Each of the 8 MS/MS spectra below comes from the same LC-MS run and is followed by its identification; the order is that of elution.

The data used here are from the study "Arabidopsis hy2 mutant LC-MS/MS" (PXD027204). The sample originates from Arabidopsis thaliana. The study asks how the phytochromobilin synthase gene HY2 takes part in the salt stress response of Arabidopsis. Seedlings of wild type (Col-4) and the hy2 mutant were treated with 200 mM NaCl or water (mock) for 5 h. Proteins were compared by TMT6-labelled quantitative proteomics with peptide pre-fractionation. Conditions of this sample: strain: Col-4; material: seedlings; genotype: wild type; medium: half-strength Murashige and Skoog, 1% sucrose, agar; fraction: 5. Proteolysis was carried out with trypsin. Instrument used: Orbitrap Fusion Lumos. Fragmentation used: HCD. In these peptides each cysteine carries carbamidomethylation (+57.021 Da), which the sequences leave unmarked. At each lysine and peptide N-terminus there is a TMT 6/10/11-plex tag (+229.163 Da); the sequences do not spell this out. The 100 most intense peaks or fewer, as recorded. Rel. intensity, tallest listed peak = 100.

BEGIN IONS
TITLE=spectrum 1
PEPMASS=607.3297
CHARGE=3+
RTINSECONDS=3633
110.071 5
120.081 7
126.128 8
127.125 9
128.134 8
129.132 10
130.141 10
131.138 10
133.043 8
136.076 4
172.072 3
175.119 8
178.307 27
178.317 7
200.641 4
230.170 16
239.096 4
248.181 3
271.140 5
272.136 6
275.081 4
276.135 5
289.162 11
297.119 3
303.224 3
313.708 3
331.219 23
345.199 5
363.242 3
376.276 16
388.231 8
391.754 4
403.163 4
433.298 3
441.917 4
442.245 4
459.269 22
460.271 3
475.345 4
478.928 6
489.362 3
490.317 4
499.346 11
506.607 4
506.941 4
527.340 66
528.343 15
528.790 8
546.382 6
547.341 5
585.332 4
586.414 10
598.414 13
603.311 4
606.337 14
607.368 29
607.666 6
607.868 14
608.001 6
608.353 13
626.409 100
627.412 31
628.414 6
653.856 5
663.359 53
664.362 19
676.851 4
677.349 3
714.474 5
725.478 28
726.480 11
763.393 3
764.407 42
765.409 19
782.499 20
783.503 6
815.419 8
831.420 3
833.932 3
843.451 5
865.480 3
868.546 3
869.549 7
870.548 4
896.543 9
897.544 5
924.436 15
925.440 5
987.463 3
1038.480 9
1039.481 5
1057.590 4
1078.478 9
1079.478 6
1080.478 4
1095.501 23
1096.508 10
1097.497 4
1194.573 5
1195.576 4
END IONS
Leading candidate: TPVVVGNCTGFAVNR, probability 99%
Theoretical neutral mass: 1818.9613 Da
Mass error: +3.3 ppm
Annotated peaks: immonium F = 120.081, reporter ion = 126.128, reporter ion = 127.125, reporter ion = 128.134, reporter ion = 129.132, reporter ion = 130.141, reporter ion = 131.138, immonium C(cam) = 133.043, int GN = 172.072, y1 = 175.119, whole tag = 230.170, int VGN = 271.140, y2-17 = 272.136, int NC = 275.081, int GFA = 276.135, y2 = 289.162, a1 = 303.224, b1 = 331.219, y3 = 388.231, y4-17 = 442.245, y4 = 459.269, y4 M+1 = 460.271, a3 = 499.346, b3 = 527.340, b3 M+1 = 528.343, a4 = 598.414, b4 = 626.409, b4 M+1 = 627.412, b4 M+2 = 628.414, y6 = 663.359, y6 M+1 = 664.362, b5 = 725.478, b5 M+1 = 726.480, y7 = 764.407, y7 M+1 = 765.409, b6 = 782.499, b6 M+1 = 783.503, a7 = 868.546, b7 = 896.543, b7 M+1 = 897.544, y8 = 924.436, y8 M+1 = 925.440, y9 = 1038.480, y9 M+1 = 1039.481, y10-17 = 1078.478, y10-17 M+1 = 1079.478, y10-17 M+2 = 1080.478, y10 = 1095.501, y10 M+1 = 1096.508, y11 = 1194.573, y11 M+1 = 1195.576

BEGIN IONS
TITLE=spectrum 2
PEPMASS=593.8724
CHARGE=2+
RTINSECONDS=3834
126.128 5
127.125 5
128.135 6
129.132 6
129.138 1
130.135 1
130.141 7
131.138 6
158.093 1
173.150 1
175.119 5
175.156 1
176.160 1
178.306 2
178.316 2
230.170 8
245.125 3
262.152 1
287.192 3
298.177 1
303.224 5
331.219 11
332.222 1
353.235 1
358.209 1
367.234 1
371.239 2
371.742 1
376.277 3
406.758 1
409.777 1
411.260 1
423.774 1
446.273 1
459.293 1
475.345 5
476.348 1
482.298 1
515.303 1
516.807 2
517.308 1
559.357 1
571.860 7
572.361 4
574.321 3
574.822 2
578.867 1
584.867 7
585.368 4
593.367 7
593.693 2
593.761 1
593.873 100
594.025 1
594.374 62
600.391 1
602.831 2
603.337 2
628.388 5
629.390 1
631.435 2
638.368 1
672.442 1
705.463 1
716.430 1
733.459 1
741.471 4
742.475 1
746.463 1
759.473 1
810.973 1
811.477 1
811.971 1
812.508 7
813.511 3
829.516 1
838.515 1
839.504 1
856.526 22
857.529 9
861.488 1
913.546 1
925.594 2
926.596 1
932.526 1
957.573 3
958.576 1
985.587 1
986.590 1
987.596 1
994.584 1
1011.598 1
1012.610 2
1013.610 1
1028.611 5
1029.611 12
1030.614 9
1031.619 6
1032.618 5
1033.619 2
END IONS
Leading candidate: TPSILALSR, probability 99%
Theoretical neutral mass: 1185.7284 Da
Mass error: +1.5 ppm
Annotated peaks: reporter ion = 126.128, reporter ion = 127.125, reporter ion = 128.135, reporter ion = 129.132, reporter ion = 129.138, reporter ion = 130.135, reporter ion = 130.141, reporter ion = 131.138, y1-17 = 158.093, y1 = 175.119, whole tag = 230.170, y2-17 = 245.125, y2 = 262.152, int PSI = 298.177, a1 = 303.224, b1 = 331.219, b1 M+1 = 332.222, y3-17 = 358.209, int PSIL = 411.260, y4 = 446.273, int PSILA = 482.298, b3 = 515.303, y5 = 559.357, precursor-18^2+ = 584.867, precursor-18^2+ M+1 = 585.368, precursor^2+ = 593.873, precursor^2+ M+1 = 594.374, a4 = 600.391, b4 = 628.388, b4 M+1 = 629.390, y6 = 672.442, b5 = 741.471, b5 M+1 = 742.475, y7 = 759.473, b6 = 812.508, b6 M+1 = 813.511, y8-18 = 838.515, y8-17 = 839.504, y8 = 856.526, y8 M+1 = 857.529, b7 = 925.594, b7 M+1 = 926.596
Another precursor seems to contribute: RYAILADDGVVK (3+), giving y1 = 376.277, y2 = 475.345, y4 = 631.435, b4 = 733.459, y5 = 746.463, y6 = 861.488, y7 = 932.526

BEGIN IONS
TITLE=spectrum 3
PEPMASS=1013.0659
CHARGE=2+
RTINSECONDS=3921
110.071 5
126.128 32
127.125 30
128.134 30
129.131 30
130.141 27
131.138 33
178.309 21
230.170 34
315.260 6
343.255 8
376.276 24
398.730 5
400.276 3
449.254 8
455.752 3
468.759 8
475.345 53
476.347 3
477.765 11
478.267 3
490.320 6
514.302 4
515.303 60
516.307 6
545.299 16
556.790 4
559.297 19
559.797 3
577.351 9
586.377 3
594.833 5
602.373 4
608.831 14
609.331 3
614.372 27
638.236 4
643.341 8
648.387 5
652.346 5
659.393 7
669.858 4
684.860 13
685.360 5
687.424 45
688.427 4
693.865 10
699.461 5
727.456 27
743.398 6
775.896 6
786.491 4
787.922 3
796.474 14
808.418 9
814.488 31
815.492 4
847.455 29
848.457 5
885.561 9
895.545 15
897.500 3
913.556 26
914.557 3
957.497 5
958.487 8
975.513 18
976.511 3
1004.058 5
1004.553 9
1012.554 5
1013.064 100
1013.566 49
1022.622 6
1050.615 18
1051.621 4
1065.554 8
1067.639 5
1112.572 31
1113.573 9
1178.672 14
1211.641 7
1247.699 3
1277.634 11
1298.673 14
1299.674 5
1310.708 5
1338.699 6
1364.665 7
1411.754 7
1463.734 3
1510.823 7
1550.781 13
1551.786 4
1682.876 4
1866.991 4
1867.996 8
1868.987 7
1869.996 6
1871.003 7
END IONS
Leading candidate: LGDVISVHQCPDVK, probability 99%
Theoretical neutral mass: 2024.1130 Da
Mass error: +2.1 ppm
Annotated peaks: immonium H = 110.071, reporter ion = 126.128, reporter ion = 127.125, reporter ion = 128.134, reporter ion = 129.131, reporter ion = 130.141, reporter ion = 131.138, whole tag = 230.170, a1 = 315.260, b1 = 343.255, y1 = 376.276, b2 = 400.276, y2 = 475.345, y2 M+1 = 476.347, b3 = 515.303, b3 M+1 = 516.307, y7^2+ = 556.790, a4 = 586.377, b4 = 614.372, b10^2+ = 669.858, y4 = 687.424, y4 M+1 = 688.427, a5 = 699.461, b5 = 727.456, b12^2+ = 775.896, a6 = 786.491, b6-18 = 796.474, b6 = 814.488, b6 M+1 = 815.492, y5 = 847.455, y5 M+1 = 848.457, a7 = 885.561, b7-18 = 895.545, b7 = 913.556, b7 M+1 = 914.557, y6-18 = 957.497, y6-17 = 958.487, y6 = 975.513, y6 M+1 = 976.511, precursor-18^2+ = 1004.058, precursor-17^2+ = 1004.553, precursor^2+ = 1013.064, precursor^2+ M+1 = 1013.566, a8 = 1022.622, b8 = 1050.615, b8 M+1 = 1051.621, y7 = 1112.572, y7 M+1 = 1113.573, b9 = 1178.672, y8 = 1211.641, y9 = 1298.673, y9 M+1 = 1299.674, a10 = 1310.708, b10 = 1338.699, y10 = 1411.754, y11 = 1510.823, b12 = 1550.781, b12 M+1 = 1551.786, y13 = 1682.876
Another precursor seems to contribute: STLAGHTGYVSTVAVSPDGSLCASGGK (3+), giving y3 = 490.320, y4 = 577.351, b4 = 602.373, y5 = 648.387, b5 = 659.393, y6 = 808.418, b7 = 897.500, y9 = 1065.554, y11 = 1277.634, y12 = 1364.665, y13 = 1463.734

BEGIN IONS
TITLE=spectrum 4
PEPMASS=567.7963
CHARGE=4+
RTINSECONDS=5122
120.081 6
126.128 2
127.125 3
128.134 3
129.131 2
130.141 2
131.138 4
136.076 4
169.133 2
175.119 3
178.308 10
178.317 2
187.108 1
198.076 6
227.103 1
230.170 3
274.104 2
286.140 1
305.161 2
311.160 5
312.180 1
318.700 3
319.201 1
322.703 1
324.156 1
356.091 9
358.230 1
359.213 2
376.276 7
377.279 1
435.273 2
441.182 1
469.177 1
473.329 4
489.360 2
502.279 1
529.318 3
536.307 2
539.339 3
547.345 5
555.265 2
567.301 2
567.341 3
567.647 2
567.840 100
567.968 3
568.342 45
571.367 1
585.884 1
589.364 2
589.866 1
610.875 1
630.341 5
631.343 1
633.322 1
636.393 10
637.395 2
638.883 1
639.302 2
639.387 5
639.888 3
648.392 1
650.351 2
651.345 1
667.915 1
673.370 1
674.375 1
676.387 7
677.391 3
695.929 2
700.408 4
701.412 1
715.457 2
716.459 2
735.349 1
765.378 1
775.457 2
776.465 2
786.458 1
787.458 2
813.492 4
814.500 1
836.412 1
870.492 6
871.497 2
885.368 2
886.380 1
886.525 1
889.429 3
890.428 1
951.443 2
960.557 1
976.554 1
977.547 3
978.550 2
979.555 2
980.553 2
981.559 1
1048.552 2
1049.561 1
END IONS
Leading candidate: EIGFVSADVGLDADNCK, probability 99%
Theoretical neutral mass: 2267.1509 Da
Mass error: +2.3 ppm
Annotated peaks: immonium F = 120.081, reporter ion = 126.128, reporter ion = 127.125, reporter ion = 128.134, reporter ion = 129.131, reporter ion = 130.141, reporter ion = 131.138, whole tag = 230.170, b1 = 359.213, y1 = 376.276, y1 M+1 = 377.279, b3 = 529.318, y2 = 536.307, y3-17 = 633.322, a4 = 648.392, y3 = 650.351, b4 = 676.387, b4 M+1 = 677.391, y4 = 765.378, b5 = 775.457, y5 = 836.412, y6 = 951.443, b8 = 1048.552, b8 M+1 = 1049.561
Another precursor seems to contribute: EIVELFR (2+), giving y1 = 175.119, y3 = 435.273, b3 = 571.367, b4 = 700.408, y6 = 776.465, b5 = 813.492, b6 = 960.557

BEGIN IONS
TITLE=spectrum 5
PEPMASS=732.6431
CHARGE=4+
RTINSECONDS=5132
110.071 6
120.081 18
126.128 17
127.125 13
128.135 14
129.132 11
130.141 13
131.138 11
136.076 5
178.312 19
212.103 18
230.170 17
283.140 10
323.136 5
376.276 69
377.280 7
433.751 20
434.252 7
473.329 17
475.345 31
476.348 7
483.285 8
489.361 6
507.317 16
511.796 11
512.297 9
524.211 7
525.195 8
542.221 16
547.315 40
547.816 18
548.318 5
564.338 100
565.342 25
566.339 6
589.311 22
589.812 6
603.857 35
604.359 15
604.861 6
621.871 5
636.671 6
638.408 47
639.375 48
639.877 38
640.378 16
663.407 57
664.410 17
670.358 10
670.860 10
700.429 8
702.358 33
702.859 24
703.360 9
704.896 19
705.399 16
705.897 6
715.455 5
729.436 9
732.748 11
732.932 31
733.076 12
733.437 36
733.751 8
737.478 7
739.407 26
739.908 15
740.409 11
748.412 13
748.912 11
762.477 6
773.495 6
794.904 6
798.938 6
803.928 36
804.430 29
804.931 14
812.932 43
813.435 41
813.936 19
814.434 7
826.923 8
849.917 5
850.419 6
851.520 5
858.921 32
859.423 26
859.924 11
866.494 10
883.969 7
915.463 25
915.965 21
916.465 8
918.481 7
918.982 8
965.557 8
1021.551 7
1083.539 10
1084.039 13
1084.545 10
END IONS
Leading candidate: LISGEHVGALAMSEPNAGSDVVGMK, probability 99%
Theoretical neutral mass: 2926.5298 Da
Mass error: +4.6 ppm
Annotated peaks: immonium H = 110.071, reporter ion = 126.128, reporter ion = 127.125, reporter ion = 128.135, reporter ion = 129.132, reporter ion = 130.141, reporter ion = 131.138, int PN = 212.103, whole tag = 230.170, int PNA = 283.140, y1 = 376.276, y1 M+1 = 377.280, b6^2+ = 433.751, b6^2+ M+1 = 434.252, b7^2+ = 483.285, y2 = 507.317, b8^2+ = 511.796, b8^2+ M+1 = 512.297, int PNAGSD = 542.221, b9^2+ = 547.315, b9^2+ M+1 = 547.816, b9^2+ M+2 = 548.318, y3 = 564.338, y3 M+1 = 565.342, b10^2+ = 603.857, b10^2+ M+1 = 604.359, b10^2+ M+2 = 604.861, b11^2+ = 639.375, b11^2+ M+1 = 639.877, b11^2+ M+2 = 640.378, y4 = 663.407, y4 M+1 = 664.410, b12^2+ = 704.896, b12^2+ M+1 = 705.399, b12^2+ M+2 = 705.897, b5 = 729.436, b13-18^2+ = 739.407, b13-18^2+ M+1 = 739.908, b13-18^2+ M+2 = 740.409, b13^2+ = 748.412, b13^2+ M+1 = 748.912, y5 = 762.477, b14-18^2+ = 803.928, b14-18^2+ M+1 = 804.430, b14-18^2+ M+2 = 804.931, b14^2+ = 812.932, b14^2+ M+1 = 813.435, b14^2+ M+2 = 813.936, b14^2+ M+3 = 814.434, b6 = 866.494, b16^2+ = 918.481, b16^2+ M+1 = 918.982, b7 = 965.557, y8 = 1021.551, b20^2+ = 1083.539, b20^2+ M+1 = 1084.039, b20^2+ M+2 = 1084.545
Another precursor seems to contribute: AKDCPM(ox)PEPSELFTNVYVK (4+), giving y2 = 475.345, y3 = 638.408, y4 = 737.478, b3 = 773.495, y5 = 851.520

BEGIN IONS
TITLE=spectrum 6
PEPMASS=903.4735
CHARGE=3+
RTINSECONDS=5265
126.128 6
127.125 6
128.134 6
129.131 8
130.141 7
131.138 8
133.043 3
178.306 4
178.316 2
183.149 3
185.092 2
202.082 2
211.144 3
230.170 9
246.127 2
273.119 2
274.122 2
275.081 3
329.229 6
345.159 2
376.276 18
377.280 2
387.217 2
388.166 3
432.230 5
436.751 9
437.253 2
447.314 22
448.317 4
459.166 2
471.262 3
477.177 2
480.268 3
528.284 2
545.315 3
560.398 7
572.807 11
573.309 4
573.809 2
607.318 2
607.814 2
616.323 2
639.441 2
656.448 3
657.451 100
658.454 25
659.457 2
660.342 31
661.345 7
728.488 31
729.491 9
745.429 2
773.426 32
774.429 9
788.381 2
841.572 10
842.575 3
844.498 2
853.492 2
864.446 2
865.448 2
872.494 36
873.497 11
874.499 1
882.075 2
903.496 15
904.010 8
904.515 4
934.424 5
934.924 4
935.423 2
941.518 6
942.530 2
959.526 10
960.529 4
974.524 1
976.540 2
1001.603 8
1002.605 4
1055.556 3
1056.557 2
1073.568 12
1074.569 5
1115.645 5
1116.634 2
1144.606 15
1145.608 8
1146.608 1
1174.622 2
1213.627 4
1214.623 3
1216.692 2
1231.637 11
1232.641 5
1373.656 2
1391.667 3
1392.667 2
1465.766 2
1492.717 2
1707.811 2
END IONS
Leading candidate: SDLDIVSNASCTTNCLAPLAK, probability 99%
Theoretical neutral mass: 2707.3926 Da
Mass error: +2.2 ppm
Annotated peaks: reporter ion = 126.128, reporter ion = 127.125, reporter ion = 128.134, reporter ion = 129.131, reporter ion = 130.141, reporter ion = 131.138, immonium C(cam) = 133.043, int PL-28 = 183.149, int SN = 202.082, int PL = 211.144, whole tag = 230.170, int CL-28 = 246.127, int SNA = 273.119, int CL = 274.122, int NC = 275.081, y4^2+ = 329.229, int CLA = 345.159, y1 = 376.276, y1 M+1 = 377.280, int NCL = 388.166, b2 = 432.230, y2 = 447.314, y2 M+1 = 448.317, int CTTN = 477.177, b3 = 545.315, y3 = 560.398, y4-18 = 639.441, y4 = 657.451, y4 M+1 = 658.454, y4 M+2 = 659.457, b4 = 660.342, b4 M+1 = 661.345, y5 = 728.488, y5 M+1 = 729.491, a5 = 745.429, b5 = 773.426, b5 M+1 = 774.429, y6 = 841.572, y6 M+1 = 842.575, a6 = 844.498, b6 = 872.494, b6 M+1 = 873.497, b6 M+2 = 874.499, b7-18 = 941.518, b7 = 959.526, b7 M+1 = 960.529, y7 = 1001.603, y7 M+1 = 1002.605, b8-18 = 1055.556, b8-18 M+1 = 1056.557, b8 = 1073.568, b8 M+1 = 1074.569, y8 = 1115.645, b9 = 1144.606, b9 M+1 = 1145.608, b9 M+2 = 1146.608, b10-18 = 1213.627, b10-18 M+1 = 1214.623, y9 = 1216.692, b10 = 1231.637, b10 M+1 = 1232.641, b11-18 = 1373.656, b11 = 1391.667, b11 M+1 = 1392.667, b12 = 1492.717, b14 = 1707.811

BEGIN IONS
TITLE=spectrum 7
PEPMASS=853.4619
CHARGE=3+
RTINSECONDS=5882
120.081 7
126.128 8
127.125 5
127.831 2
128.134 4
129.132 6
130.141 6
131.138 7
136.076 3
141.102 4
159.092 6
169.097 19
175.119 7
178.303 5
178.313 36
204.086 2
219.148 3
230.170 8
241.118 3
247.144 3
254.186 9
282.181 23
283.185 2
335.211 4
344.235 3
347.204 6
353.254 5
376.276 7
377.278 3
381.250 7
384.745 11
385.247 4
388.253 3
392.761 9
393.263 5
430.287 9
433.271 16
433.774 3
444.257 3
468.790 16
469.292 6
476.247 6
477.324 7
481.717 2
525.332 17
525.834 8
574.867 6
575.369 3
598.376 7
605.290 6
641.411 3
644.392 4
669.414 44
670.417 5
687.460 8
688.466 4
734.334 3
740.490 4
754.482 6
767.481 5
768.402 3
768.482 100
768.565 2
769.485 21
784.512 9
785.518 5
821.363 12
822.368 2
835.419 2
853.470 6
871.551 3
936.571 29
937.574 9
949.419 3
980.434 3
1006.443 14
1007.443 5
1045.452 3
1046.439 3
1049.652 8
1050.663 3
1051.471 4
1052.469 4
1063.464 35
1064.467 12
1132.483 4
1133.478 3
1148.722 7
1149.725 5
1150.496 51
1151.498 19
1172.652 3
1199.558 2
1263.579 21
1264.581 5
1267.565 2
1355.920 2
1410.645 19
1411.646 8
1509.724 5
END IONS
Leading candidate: TVPAAVPAIVFLSGGQSEEEATR, probability 99%
Theoretical neutral mass: 2557.3591 Da
Mass error: +1.9 ppm
Annotated peaks: immonium F = 120.081, reporter ion = 126.128, reporter ion = 127.125, reporter ion = 128.134, reporter ion = 129.132, reporter ion = 130.141, reporter ion = 131.138, int PA-28 = 141.102, int PA = 169.097, y1 = 175.119, int VF-28 = 219.148, whole tag = 230.170, int VF = 247.144, int PAI = 282.181, int PAI M+1 = 283.185, y3 = 347.204, int VPAI = 381.250, b2 = 430.287, y4 = 476.247, b4 = 598.376, y5 = 605.290, b5 = 669.414, b5 M+1 = 670.417, y6 = 734.334, a6 = 740.490, b6 = 768.482, b6 M+1 = 769.485, y7 = 821.363, y7 M+1 = 822.368, b8 = 936.571, b8 M+1 = 937.574, y8 = 949.419, y9 = 1006.443, y9 M+1 = 1007.443, y10-18 = 1045.452, y10-17 = 1046.439, b9 = 1049.652, b9 M+1 = 1050.663, y10 = 1063.464, y10 M+1 = 1064.467, y11-18 = 1132.483, y11-18 M+1 = 1133.478, b10 = 1148.722, b10 M+1 = 1149.725, y11 = 1150.496, y11 M+1 = 1151.498, y12 = 1263.579, y12 M+1 = 1264.581, y13 = 1410.645, y13 M+1 = 1411.646, y14 = 1509.724

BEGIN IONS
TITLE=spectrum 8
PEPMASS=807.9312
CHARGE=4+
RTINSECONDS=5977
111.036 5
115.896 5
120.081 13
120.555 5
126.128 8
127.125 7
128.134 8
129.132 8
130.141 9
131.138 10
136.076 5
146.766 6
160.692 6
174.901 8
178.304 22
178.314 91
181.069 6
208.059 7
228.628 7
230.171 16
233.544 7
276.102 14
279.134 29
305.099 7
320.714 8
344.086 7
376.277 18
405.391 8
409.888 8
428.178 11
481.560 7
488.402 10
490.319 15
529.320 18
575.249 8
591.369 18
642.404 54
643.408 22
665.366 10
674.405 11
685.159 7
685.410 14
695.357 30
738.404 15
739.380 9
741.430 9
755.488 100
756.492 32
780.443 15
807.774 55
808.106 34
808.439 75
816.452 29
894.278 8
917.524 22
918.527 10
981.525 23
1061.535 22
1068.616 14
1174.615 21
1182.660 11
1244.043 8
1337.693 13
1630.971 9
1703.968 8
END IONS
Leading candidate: GLELIPSENFTSVSVM(ox)QAVGSVM(ox)TNK, probability 90%
Theoretical neutral mass: 3227.6823 Da
Mass error: +4.1 ppm
Annotated peaks: immonium F = 120.081, reporter ion = 126.128, reporter ion = 127.125, reporter ion = 128.134, reporter ion = 129.132, reporter ion = 130.141, reporter ion = 131.138, whole tag = 230.171, y1 = 376.277, int PSEN = 428.178, y2 = 490.319, b3 = 529.320, int PSENF = 575.249, y3 = 591.369, b4 = 642.404, b4 M+1 = 643.408, y4-64 = 674.405, y4 = 738.404, b5 = 755.488, b5 M+1 = 756.492, y7-64 = 917.524, y7-64 M+1 = 918.527, y7 = 981.525, b8 = 1068.616, b9 = 1182.660